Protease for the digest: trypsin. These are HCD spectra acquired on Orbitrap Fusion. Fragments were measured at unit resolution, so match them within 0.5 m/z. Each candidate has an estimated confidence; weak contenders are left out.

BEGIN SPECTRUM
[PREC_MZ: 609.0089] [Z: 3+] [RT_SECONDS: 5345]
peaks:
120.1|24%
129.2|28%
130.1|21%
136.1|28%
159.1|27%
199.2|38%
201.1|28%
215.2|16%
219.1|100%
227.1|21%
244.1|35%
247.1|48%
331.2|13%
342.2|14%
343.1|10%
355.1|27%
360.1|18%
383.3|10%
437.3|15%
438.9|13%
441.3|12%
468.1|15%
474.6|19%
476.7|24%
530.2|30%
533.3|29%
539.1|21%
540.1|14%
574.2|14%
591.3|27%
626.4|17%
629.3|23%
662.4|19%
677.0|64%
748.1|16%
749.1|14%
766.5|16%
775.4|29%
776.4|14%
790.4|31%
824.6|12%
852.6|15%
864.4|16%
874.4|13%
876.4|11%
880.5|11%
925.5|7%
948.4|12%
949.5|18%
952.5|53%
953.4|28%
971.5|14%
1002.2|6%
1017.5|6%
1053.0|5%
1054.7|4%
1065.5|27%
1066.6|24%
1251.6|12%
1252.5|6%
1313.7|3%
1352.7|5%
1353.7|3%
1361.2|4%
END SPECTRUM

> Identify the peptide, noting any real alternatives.
FVLITWIGEHVGGLQR
Confidence: very strong

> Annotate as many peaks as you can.
- 120.1: imm F
- 159.1: imm W
- 219.1: a_2
- 247.1: b_2
- 342.2: b_3-H2O
- 360.1: b_3
- 476.7: y_9^2
- 530.2: y_5
- 533.3: y_10^2
- 574.2: b_5
- 626.4: y_11^2
- 629.3: y_6
- 677.0: y_12^2 or b_12^2
- 766.5: y_7
- 790.4: y_14^2
- 952.5: y_9
- 953.4: y_9 isotope
- 1065.5: y_10
- 1251.6: y_11
- 1252.5: y_11 isotope

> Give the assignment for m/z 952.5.
You are looking at y_9 at m/z 952.5, which corresponds to the last 9 residues (GEHVGGLQR), charge 1+.

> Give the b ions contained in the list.
b2, b3 and b5.